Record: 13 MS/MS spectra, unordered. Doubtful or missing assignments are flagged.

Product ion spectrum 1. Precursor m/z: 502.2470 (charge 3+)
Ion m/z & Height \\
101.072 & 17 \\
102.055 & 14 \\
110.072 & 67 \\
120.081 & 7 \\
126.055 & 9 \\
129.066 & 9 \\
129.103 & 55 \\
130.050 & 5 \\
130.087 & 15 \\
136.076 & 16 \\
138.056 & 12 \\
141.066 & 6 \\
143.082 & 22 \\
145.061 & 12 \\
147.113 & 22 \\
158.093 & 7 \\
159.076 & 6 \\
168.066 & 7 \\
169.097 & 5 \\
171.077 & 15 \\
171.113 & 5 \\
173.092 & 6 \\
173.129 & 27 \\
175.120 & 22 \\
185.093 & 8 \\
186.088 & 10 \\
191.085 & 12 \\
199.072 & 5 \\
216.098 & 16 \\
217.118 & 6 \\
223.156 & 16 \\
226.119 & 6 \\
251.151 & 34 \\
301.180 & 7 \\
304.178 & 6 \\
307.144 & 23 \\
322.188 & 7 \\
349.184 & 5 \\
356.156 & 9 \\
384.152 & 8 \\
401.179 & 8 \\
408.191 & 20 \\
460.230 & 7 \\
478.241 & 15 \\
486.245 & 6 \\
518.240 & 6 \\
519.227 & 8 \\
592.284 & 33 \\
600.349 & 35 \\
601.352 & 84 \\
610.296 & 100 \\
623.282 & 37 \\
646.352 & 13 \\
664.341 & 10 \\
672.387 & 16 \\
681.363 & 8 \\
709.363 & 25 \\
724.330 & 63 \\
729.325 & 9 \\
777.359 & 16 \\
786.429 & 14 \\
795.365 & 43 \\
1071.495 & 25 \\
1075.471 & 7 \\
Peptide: HLASSNVATSQTC[+57.0215]K as its M+1 isotope
Certainty: 0.99
Peak identities: y1 147.113, y2 307.144, y3 408.191, y5 623.282, y6 724.330, y7 795.365, b2 251.151, b3 322.188, b6 610.296, b7 709.363, y1-18 129.103, y1-17 130.087, y4-18 518.240, y4-17 519.227, y7-18 777.359, b3-18 304.178, b5-18 478.241, b6-18 592.284, a2 223.156, AS-18 internal 141.066, AS internal 159.076, VA internal 171.113, AT internal 173.092, SQ internal 216.098, imm(Q) 101.072, imm(H) 110.072

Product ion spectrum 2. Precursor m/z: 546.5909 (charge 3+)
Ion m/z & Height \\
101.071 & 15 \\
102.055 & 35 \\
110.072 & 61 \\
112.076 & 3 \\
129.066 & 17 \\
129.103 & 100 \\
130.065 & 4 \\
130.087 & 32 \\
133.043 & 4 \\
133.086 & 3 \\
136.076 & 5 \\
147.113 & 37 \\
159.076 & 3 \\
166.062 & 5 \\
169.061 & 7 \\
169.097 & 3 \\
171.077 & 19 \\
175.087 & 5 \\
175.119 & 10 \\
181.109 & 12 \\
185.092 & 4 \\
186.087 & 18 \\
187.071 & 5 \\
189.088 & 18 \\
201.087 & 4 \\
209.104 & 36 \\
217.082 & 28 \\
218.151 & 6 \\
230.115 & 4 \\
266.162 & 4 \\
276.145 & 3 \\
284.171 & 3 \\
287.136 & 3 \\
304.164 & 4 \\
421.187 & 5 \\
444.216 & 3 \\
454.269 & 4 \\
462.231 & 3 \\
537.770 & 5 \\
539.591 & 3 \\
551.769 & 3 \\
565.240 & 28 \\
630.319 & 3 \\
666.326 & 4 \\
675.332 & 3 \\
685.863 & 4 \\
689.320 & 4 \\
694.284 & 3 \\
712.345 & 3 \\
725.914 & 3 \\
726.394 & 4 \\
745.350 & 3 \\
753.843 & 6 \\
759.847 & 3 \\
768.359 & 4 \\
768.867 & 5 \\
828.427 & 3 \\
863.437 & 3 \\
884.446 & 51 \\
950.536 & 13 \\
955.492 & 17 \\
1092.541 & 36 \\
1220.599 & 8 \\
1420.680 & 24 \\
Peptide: TDAETQQHEAELHK as its M+1 isotope
Certainty: 0.99
Peak identities: y1 147.113, y2 284.171, y7 863.437, y10 1220.599, y11(2+) 675.332, y12 1420.680, y13(2+) 768.359, b2 217.082, y1-18 129.103, y1-17 130.087, y2-18 266.162, y9-17(2+) 551.769, y11-18(2+) 666.326, y13-17(2+) 759.847, a2 189.088, imm(Q) 101.071, imm(E) 102.055, imm(H) 110.072, y13(2+) isotope 768.867

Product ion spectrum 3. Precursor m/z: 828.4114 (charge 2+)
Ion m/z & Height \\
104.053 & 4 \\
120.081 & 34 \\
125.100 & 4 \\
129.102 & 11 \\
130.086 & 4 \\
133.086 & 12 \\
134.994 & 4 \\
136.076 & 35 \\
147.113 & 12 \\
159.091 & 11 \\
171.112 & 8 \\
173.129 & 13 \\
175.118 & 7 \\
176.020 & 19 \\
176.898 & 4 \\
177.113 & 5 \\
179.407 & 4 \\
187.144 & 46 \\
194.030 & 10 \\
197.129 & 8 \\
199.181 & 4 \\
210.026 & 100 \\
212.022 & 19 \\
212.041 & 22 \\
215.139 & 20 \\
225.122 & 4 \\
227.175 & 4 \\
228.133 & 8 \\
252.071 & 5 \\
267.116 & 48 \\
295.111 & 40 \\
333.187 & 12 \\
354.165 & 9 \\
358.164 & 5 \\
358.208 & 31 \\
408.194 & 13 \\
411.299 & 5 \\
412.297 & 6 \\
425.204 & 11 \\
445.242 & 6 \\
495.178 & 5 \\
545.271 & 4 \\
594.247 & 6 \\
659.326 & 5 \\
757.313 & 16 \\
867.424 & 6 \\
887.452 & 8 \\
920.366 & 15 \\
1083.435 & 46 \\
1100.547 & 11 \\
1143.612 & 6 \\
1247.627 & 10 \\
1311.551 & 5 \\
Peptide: MYLFGGVVDVESPGGK as its M+1 isotope
Certainty: 0.90
Peak identities: y1 147.113, y4 358.208, y5 445.242, y9 887.452, y12 1100.547, y13 1247.627, b2 295.111, b3 408.194, y1-18 129.102, y1-17 130.086, a2 267.116, imm(M) 104.053, imm(F) 120.081, imm(Y) 136.076

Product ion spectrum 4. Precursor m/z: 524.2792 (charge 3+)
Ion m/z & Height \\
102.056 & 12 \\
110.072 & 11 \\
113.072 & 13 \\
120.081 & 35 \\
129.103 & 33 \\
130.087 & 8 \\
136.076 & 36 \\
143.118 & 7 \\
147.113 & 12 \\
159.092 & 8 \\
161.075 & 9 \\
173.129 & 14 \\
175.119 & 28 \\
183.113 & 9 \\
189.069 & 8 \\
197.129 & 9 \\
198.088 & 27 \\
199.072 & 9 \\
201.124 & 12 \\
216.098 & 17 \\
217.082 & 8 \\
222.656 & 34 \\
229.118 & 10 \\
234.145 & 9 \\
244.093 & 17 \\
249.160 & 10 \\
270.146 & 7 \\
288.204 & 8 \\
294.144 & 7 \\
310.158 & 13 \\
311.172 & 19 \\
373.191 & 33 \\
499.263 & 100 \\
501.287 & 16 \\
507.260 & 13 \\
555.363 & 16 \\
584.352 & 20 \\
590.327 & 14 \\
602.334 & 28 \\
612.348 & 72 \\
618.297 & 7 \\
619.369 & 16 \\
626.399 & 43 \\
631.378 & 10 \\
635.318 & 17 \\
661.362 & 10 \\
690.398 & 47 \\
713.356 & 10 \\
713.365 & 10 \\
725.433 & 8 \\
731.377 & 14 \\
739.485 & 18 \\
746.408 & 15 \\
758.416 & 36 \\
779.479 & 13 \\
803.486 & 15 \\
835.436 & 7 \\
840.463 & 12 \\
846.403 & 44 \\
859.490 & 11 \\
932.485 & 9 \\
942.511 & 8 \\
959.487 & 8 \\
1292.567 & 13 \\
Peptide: LRNDILDETK[+226.0776]K
Certainty: 0.90
Peak identities: y1 147.113, y2 501.287, y3 602.334, y4 731.377, y5 846.403, y6 959.487, b4 499.263, b5 612.348, b6 725.433, b7 840.463, y1-18 129.103, y1-17 130.087, y4-18 713.365, a5 584.352, imm(E) 102.056

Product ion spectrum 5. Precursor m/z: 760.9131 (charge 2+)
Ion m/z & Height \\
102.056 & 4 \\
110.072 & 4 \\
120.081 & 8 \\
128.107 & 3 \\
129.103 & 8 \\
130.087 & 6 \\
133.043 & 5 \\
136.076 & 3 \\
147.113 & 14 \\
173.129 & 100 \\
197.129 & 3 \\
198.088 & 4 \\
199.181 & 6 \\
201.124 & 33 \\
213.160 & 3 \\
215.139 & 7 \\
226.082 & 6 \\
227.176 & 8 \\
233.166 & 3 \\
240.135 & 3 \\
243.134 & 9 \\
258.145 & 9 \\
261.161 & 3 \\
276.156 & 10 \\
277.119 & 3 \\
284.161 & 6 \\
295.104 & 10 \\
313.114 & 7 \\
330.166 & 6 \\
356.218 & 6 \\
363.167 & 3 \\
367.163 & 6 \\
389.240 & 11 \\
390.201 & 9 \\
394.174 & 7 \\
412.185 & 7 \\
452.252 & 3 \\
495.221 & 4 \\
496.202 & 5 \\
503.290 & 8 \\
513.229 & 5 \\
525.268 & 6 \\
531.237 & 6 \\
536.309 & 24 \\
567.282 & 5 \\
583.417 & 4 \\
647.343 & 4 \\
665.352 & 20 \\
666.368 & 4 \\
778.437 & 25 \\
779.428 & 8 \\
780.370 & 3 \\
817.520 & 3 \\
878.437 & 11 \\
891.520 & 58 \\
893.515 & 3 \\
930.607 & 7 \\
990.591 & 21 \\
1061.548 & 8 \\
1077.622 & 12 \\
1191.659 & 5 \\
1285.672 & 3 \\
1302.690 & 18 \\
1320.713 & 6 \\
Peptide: SLT[+27.9949]NSVLIEFLEK
Certainty: 0.90
Peak identities: y1 147.113, y2 276.156, y3 389.240, y4 536.309, y5 665.352, y6 778.437, y7 891.520, y8 990.591, y9 1077.622, y10 1191.659, y11 1320.713, b2 201.124, b3 330.166, b5 531.237, y1-18 129.103, y1-17 130.087, y2-18 258.145, y5-18 647.343, y11-18 1302.690, b5-18 513.229, a2 173.129, LI-28 internal 199.181, VL internal 213.160, LT[+27.9949]-28 internal 215.139, LI internal 227.176, FL-28 internal 233.166, LT[+27.9949] internal 243.134, FL internal 261.161, EF internal 277.119, LIE internal 356.218, IEF internal 390.201, LIEF internal 503.290, imm(E) 102.056, imm(F) 120.081

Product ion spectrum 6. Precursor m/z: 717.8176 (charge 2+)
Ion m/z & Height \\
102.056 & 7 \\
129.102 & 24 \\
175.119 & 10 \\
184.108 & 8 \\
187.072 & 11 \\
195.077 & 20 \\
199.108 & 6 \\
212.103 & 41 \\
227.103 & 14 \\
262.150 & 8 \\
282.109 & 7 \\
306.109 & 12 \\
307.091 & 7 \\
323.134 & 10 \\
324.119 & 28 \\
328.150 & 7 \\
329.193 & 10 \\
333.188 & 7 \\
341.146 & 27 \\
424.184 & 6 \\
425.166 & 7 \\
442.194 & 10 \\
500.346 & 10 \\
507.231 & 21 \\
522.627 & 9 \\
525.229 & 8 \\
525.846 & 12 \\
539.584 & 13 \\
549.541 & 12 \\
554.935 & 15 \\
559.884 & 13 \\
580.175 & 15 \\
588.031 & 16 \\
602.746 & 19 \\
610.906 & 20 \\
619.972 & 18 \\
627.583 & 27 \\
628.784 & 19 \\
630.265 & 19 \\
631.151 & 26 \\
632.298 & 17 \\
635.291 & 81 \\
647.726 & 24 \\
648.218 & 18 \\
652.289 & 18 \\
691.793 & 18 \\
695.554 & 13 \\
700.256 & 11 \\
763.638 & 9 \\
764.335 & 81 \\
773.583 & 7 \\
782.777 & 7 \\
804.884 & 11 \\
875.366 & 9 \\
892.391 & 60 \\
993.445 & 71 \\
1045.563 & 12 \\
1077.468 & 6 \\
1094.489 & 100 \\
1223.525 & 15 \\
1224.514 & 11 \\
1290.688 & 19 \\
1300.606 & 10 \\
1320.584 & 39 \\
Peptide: NPETTQEGAC[+71.0371]ASR
Certainty: 0.75
Alternatives: something unlisted (confidence 0.25)
Peak identities: y1 175.119, y2 262.150, y3 333.188, y4 507.231, y6 635.291, y7 764.335, y8 892.391, y9 993.445, y10 1094.489, y11 1223.525, y12 1320.584, b2 212.103, b3 341.146, b4 442.194, y8-17 875.366, y10-17 1077.468, y12-17(2+) 652.289, b2-17 195.077, b3-18 323.134, b3-17 324.119, b4-18 424.184, b4-17 425.166, b5-18 525.229, a2 184.108, EG internal 187.072, PE-28 internal 199.108, PE internal 227.103, PET internal 328.150, imm(E) 102.056

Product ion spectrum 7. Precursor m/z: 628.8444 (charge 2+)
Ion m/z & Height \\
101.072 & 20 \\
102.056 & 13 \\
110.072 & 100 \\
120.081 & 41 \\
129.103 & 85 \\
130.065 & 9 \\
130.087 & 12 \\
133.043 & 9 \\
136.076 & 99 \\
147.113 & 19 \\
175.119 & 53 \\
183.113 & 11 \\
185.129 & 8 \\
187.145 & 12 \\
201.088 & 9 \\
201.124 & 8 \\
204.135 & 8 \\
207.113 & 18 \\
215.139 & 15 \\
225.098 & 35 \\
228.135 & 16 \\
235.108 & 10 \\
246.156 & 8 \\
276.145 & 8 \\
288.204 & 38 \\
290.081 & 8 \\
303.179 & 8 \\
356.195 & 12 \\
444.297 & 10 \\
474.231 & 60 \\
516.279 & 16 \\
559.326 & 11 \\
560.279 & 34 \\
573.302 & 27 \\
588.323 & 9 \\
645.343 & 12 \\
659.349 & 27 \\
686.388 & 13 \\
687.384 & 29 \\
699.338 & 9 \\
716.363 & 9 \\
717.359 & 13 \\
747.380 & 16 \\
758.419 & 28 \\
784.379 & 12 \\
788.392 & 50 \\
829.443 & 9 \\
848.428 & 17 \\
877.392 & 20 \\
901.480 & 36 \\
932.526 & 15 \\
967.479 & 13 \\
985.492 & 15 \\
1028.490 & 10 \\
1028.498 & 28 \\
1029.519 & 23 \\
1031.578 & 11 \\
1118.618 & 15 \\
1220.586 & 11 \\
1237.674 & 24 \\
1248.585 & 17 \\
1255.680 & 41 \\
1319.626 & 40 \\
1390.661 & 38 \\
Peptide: HSVFVLGPAGSGK as its M+1 isotope
Certainty: 0.95
Peak identities: y1 147.113, y2 204.135, y6 516.279, y7 573.302, y8 686.388, y10 932.526, y11 1031.578, y12 1118.618, b2 225.098, y1-18 129.103, y1-17 130.087, parent 1255.680, imm(H) 110.072, imm(F) 120.081

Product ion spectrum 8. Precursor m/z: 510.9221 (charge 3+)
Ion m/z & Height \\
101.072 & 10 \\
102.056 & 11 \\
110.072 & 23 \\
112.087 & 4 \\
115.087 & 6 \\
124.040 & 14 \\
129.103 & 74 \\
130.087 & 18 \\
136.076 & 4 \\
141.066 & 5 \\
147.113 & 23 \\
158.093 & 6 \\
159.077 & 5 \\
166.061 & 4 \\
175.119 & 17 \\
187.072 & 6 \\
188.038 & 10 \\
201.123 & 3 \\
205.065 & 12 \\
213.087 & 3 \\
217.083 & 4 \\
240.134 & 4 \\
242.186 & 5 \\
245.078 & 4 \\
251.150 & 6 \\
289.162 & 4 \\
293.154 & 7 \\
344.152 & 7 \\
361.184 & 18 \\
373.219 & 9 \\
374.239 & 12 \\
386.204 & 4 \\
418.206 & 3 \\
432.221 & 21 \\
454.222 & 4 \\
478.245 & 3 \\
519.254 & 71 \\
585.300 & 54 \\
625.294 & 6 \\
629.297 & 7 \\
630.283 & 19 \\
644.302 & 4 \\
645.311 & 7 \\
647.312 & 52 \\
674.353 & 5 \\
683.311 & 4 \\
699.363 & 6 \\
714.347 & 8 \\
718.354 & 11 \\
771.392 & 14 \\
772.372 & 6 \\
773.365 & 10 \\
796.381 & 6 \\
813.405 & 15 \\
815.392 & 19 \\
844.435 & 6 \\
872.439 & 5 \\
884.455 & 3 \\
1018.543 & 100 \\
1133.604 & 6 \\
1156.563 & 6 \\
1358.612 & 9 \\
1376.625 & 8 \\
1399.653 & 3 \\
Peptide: IKN[+0.9840]EVNNAQSAGER
Certainty: 0.50
Alternatives: IKNEVN[+0.9840]NAQSAGER (confidence 0.40)
The fragments leave the site open.
Peak identities, assuming the first: y1 175.119, y3 361.184, y4 432.221, y5 519.254, y6 647.312, y7 718.354, b2 242.186, b6 699.363, b7 813.405, b8 884.455, y1-17 158.093, y3-17 344.152, y6-18 629.297, y6-17 630.283, y13-18 1399.653, b7-17 796.381, imm(Q) 101.072, imm(E) 102.056, imm(R-17) 112.087

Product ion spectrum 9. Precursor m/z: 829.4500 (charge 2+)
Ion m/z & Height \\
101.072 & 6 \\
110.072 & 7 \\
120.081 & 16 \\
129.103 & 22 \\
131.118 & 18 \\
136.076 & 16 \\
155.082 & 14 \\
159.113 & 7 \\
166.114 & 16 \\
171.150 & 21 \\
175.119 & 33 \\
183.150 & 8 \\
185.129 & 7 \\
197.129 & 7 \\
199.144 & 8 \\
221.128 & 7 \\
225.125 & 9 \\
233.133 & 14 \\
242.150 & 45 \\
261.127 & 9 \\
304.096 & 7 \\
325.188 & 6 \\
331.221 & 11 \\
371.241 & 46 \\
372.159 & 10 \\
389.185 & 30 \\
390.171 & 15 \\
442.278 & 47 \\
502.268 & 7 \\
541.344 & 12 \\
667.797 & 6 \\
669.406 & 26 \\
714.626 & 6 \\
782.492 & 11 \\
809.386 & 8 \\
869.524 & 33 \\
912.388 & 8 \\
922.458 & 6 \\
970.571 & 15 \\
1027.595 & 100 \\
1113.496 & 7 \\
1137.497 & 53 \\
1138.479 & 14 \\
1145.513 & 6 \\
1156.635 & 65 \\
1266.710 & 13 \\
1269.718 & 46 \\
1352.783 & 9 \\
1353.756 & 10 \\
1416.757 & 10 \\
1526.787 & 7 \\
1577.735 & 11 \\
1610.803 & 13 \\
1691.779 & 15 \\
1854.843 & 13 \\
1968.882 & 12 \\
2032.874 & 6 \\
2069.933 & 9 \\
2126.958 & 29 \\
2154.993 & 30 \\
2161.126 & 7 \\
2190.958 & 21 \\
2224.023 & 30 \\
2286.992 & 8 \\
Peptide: no reliable match

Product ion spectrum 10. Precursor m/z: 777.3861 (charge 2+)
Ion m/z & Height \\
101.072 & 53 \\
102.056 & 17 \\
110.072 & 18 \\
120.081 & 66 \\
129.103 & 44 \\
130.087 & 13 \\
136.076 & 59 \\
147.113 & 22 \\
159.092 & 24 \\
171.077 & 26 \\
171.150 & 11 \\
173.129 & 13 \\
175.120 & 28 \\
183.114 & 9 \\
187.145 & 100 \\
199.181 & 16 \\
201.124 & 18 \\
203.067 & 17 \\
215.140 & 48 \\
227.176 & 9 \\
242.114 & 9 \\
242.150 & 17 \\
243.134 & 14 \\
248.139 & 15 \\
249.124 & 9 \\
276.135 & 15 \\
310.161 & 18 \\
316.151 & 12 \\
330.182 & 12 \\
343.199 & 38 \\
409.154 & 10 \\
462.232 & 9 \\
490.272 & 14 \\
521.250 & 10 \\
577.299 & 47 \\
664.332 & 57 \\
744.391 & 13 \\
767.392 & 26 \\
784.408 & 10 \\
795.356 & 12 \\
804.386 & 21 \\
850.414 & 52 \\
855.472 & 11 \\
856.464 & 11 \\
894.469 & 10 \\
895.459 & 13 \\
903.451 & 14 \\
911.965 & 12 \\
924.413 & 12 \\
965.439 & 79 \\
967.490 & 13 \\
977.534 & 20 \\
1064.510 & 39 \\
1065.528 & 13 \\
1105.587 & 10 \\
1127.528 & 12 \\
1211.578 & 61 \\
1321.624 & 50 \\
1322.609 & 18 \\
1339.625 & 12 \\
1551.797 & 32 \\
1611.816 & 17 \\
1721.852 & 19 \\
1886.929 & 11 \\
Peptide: TIQFVDWSPT[+27.9949]GFK
Certainty: 0.85
Alternatives: something unlisted (confidence 0.15)
Peak identities: y1 147.113, y5 577.299, y6 664.332, y7 850.414, y8 965.439, y9 1064.510, y10 1211.578, y11 1339.625, b2 215.140, b3 343.199, b4 490.272, y1-18 129.103, y1-17 130.087, y4-18 462.232, y11-18 1321.624, y11-17 1322.609, a2 187.145, IQ internal 242.150, QF-28 internal 248.139, QF internal 276.135, imm(Q) 101.072, imm(F) 120.081, imm(W) 159.092

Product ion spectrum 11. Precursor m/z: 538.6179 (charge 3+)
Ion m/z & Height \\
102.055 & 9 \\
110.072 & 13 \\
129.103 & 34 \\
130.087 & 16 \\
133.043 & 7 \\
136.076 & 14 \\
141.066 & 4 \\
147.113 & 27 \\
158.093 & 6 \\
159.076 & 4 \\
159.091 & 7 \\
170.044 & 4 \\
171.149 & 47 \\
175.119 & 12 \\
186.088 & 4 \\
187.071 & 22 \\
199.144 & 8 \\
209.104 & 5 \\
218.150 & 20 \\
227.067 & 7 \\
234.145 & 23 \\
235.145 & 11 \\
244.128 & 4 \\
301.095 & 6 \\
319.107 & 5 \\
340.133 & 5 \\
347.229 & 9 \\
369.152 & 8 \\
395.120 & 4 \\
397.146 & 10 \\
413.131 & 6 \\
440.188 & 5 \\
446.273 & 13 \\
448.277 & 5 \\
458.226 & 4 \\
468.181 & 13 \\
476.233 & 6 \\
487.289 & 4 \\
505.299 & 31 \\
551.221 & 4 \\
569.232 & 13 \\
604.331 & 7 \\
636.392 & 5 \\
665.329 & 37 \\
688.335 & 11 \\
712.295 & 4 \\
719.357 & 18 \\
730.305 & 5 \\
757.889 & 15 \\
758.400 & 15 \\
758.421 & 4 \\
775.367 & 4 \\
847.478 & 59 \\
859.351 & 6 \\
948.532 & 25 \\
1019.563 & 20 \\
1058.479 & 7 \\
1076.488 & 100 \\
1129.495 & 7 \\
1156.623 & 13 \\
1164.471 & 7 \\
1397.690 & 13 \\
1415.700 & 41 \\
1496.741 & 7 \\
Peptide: VVGSDHATPNYK[+57.0215]LR
Certainty: 0.70
Alternatives: something unlisted (confidence 0.30)
Peak identities: y1 175.119, y6 847.478, y7 948.532, y8 1019.563, y9 1156.623, y12 1415.700, y13(2+) 757.889, b2 199.144, b5 458.226, y1-17 158.093, y12-18 1397.690, a2 171.149, VGS internal 244.128, GSDH internal 397.146, imm(H) 110.072, imm(Y) 136.076

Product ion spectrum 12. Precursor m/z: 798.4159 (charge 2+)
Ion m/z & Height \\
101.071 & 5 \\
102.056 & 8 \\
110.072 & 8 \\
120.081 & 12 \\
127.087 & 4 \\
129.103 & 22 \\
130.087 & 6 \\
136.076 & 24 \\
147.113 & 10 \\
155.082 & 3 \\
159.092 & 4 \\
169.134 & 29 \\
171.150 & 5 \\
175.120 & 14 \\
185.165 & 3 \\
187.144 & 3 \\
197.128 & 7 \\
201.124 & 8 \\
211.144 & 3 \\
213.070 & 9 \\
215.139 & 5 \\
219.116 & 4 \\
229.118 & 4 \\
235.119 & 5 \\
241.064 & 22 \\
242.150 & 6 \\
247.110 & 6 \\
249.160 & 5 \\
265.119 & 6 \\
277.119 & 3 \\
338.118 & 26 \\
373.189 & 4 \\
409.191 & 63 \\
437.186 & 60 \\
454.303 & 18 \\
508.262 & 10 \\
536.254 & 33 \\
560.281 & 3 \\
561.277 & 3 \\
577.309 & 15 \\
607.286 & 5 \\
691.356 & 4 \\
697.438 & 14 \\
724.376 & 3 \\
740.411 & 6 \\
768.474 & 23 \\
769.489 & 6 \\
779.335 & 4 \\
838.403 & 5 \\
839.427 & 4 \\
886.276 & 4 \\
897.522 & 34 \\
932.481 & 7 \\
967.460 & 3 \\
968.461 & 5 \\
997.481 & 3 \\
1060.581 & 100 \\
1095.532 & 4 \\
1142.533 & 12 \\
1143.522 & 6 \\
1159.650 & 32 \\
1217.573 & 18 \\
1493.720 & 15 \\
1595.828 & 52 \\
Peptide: C[+39.9949]PPVVYEASRPPLK
Certainty: 0.75
Alternatives: something unlisted (confidence 0.25)
Peak identities: y1 147.113, y4 454.303, y6 697.438, y7 768.474, y8 897.522, y9 1060.581, y10 1159.650, b2 241.064, b3 338.118, b4 437.186, b5 536.254, b10 1142.533, y1-18 129.103, y1-17 130.087, a2 213.070, a4 409.191, a5 508.262, parent 1595.828, PV-28 internal 169.134, PV internal 197.128, PL internal 211.144, imm(E) 102.056, imm(Y) 136.076

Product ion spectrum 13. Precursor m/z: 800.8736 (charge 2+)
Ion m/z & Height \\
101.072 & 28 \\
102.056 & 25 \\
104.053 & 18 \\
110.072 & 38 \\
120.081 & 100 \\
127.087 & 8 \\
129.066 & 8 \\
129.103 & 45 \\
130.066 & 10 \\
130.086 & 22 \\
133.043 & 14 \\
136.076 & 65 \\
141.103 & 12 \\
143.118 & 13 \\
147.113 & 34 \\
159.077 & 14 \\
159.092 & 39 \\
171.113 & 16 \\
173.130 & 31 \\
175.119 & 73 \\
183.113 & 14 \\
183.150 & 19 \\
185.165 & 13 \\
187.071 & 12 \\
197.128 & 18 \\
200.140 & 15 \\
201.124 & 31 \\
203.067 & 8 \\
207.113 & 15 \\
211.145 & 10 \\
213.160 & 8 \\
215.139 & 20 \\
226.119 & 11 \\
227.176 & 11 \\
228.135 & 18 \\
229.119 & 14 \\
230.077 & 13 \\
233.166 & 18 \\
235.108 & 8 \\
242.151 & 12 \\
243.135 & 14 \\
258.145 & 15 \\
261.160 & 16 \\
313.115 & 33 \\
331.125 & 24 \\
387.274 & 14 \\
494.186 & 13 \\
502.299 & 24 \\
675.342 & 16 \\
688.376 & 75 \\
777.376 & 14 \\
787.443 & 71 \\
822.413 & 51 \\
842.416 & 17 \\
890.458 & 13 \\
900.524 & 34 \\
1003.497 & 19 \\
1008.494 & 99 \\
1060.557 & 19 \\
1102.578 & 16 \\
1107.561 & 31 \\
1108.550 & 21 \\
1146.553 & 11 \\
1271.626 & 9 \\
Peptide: N[+0.9840]SQYVWFNLASDR
Certainty: 0.98
Peak identities: y1 175.119, y6 675.342, y7 822.413, y8 1008.494, y9 1107.561, b2 203.067, b3 331.125, b4 494.186, b3-18 313.115, imm(Q) 101.072, imm(F) 120.081, imm(Y) 136.076, imm(W) 159.092

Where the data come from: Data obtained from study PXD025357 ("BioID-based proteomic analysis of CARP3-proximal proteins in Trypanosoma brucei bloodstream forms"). Organism(s): Trypanosoma brucei. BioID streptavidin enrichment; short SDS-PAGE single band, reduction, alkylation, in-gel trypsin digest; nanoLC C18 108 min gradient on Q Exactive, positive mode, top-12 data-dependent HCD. Digestion was done with trypsin. The instrument was Q Exactive. Multiply charged fragments may be listed at their singly charged m/z, since the data were charge-deconvoluted.